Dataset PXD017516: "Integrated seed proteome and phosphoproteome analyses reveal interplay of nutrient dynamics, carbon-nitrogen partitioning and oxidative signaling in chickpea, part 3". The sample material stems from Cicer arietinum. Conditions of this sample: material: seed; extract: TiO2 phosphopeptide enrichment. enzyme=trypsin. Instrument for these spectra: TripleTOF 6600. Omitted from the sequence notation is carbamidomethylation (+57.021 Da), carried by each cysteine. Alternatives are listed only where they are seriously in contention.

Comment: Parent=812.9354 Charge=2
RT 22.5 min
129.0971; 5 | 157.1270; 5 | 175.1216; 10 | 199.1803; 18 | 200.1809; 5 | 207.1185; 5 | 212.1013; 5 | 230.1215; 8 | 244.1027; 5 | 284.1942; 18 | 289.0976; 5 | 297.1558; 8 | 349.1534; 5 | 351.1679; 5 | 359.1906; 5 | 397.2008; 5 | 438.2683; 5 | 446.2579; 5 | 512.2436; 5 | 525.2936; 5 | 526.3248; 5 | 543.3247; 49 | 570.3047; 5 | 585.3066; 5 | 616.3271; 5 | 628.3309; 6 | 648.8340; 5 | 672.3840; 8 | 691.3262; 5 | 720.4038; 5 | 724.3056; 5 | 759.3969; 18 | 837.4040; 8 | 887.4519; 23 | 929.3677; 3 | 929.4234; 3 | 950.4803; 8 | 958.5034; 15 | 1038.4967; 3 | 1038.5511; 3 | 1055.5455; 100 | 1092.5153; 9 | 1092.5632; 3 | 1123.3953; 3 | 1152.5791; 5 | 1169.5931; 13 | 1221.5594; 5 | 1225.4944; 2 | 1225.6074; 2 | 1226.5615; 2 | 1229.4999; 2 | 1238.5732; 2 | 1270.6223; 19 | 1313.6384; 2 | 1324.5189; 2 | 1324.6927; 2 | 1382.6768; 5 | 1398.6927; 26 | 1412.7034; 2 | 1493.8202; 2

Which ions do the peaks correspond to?
175.12 → y1 +R
543.32 → y5
759.40 → y7 +SE
887.45 → y8 +Q
958.50 → y9 +A
1055.55 → y10 +P
1169.59 → y11 +N
585.31 → y11^2
1270.62 → y12 +T
1398.69 → y14 +GA
284.19 → b3 +IIG
1152.58 → y11-NH3
691.33 → y14-NH3^2
438.27 → b5-H2O
720.40 → b8-H2O
199.18 → a2
212.10 → internal-NP
297.16 → internal-PAQ

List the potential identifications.
IIGATNPAQSEPGTIR, near certain

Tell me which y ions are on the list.
y1, y5, y7, y8, y9, y10, y11, y12 and y14.

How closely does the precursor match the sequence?
Calculation gives m/z 812.9363, hence an error of -1.1 ppm.

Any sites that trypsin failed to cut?
Zero.